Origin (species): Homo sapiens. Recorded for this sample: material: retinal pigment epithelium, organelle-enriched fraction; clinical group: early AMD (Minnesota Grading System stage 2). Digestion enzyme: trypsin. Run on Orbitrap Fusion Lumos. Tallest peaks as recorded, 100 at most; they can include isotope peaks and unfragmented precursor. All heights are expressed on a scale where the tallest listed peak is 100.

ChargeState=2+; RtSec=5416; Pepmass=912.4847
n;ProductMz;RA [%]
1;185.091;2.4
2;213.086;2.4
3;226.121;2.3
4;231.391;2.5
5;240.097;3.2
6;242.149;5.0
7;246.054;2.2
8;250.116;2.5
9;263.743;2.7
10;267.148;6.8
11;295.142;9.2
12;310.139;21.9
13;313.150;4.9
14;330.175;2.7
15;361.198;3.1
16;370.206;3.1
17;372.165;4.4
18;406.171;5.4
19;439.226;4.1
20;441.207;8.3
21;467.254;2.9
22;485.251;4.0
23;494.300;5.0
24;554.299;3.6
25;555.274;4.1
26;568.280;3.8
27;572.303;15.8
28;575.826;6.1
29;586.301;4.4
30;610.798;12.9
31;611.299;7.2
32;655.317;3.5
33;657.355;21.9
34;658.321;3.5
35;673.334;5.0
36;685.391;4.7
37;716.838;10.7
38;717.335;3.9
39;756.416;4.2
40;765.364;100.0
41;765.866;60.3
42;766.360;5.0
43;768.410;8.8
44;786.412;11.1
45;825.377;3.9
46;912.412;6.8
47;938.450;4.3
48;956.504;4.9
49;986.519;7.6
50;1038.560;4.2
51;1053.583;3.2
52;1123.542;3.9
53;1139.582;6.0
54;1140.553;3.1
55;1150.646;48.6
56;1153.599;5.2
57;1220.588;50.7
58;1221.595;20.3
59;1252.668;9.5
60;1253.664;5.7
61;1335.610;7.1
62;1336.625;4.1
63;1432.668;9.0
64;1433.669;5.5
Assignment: FSHLTSLPQQLPSQQL (confidence 0.90)
Modifications: none
Theoretical neutral mass: 1822.9577 Da
Share of listed intensity explained: 17%
From protein: La-related protein 1 (LARP1, Q6PKG0)
Protein positions: 579-594
Peptide ends: one end was not made by the enzyme
Order not shown by the fragments: F1-H3, P8-Q10, P12-L16
Fragment assignments:
mz,ion
572.303,y5
685.391,y6 +L
1038.560,y9 +PQQ
372.165,b3 +FSH
485.251,b4 +L
586.301,b5 +T
673.334,b6 +S
786.412,b7 +L
1139.582,b10 +PQQ
1252.668,b11 +L
242.149,y2-H2O
370.206,y3-H2O
554.299,y5-H2O
555.274,y5-NH3
568.280,b5-H2O
655.317,b6-H2O
768.410,b7-H2O
1253.664,b11 iso1